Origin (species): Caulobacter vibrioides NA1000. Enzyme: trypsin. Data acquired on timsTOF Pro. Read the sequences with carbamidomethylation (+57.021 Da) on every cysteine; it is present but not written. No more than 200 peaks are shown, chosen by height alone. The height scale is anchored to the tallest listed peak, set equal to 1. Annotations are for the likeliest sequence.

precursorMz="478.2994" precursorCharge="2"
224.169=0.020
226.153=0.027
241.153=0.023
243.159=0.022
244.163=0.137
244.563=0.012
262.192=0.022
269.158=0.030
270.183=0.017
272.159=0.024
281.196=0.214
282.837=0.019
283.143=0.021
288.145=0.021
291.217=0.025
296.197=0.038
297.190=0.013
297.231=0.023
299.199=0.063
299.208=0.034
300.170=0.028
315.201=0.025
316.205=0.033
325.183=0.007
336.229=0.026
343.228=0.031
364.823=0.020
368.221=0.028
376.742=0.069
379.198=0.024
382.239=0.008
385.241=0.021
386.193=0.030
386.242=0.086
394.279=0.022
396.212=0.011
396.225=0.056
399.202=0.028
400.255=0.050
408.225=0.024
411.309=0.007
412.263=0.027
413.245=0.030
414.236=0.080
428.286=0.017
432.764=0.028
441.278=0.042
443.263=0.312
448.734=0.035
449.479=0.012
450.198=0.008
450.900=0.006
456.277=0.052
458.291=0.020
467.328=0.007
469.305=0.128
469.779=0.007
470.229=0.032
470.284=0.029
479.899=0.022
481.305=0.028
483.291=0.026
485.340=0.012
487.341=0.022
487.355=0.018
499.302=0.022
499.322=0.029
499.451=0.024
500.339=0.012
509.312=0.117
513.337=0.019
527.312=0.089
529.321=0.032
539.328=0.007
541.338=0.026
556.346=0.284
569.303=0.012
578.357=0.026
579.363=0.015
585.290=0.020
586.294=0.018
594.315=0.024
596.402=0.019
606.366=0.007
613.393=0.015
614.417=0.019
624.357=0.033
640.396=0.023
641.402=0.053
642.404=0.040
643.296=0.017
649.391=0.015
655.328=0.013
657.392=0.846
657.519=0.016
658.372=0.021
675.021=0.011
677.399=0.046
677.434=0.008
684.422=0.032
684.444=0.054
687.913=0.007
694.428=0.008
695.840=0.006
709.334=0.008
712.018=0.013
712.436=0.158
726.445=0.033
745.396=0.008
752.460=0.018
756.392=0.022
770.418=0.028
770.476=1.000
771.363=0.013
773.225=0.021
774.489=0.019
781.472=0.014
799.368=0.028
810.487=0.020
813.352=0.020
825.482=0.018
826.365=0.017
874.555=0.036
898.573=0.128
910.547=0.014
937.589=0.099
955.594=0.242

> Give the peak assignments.
y2 244.163
y3 315.201
y4 386.242
y5 443.263
y6 556.346
y7 657.392
y8 770.476
y9 898.573
b3 299.208
b4 400.255
b5 513.337
b7 641.402
b8 712.436
y2-H2O 226.153
y3-H2O 297.190
y8-H2O 752.460
y8-H2O++ 376.742
y9-NH3++ 441.278
b3-H2O 281.196
b8-H2O 694.428
a8 684.444
precursor 955.594
internal-TLG 272.159
internal-LTLG 385.241
b7 13C 642.404

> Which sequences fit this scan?
GKLTLGAAPK
Match probability: 99%

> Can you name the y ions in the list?
y2, y3, y4, y5, y6, y7, y8 and y9.

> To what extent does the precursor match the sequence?
Expected m/z 478.3004; deviation -2.1 ppm.

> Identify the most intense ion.
Assignment for m/z 770.476: y8, i.e. the last 8 residues (LTLGAAPK), charge 1+.

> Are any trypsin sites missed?
Cleavage did not occur after K2; the total is 1.